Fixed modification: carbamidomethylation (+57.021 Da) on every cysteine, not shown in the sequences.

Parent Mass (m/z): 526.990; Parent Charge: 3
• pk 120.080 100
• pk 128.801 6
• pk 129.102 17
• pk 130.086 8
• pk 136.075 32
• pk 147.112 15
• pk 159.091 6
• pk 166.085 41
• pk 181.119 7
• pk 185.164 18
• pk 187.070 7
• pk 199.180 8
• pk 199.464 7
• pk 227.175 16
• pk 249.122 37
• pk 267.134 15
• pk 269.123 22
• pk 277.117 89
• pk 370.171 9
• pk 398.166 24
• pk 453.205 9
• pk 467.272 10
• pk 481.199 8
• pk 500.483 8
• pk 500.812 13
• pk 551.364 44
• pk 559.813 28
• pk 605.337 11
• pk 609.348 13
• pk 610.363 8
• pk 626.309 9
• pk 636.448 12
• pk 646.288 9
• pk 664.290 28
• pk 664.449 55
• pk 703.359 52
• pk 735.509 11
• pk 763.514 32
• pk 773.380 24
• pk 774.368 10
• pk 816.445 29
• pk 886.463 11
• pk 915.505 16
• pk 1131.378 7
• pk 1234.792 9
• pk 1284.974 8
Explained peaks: 147.11 y1+ +K, 703.36 y6+, 816.45 y7+ +I, 915.51 y8+ +V, 551.36 b5+, 664.45 b6+ +I, 763.51 b7+ +V, 129.10 y1-H2O+, 130.09 y1-NH3+
Peptide candidates: {"RIPLAIVIGEQELK": "high"}
Mods: none
Bonds covered: 5 of 13
Protein match: Histidine--tRNA ligase (hars-1, P34183)
Protein positions: 475-488

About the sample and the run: organism=Caenorhabditis elegans. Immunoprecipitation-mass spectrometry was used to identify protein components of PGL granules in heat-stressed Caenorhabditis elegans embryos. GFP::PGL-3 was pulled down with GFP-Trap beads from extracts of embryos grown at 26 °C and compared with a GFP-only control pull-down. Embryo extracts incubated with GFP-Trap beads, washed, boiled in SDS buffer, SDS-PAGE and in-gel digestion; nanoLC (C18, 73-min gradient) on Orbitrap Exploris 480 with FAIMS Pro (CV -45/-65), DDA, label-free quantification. Sample conditions: material: embryos; treatment: heat stress (26 °C); extract: GFP-Trap immunoprecipitation. Enzymatic digestion was performed using trypsin. Acquisition: HCD on Orbitrap Exploris 480.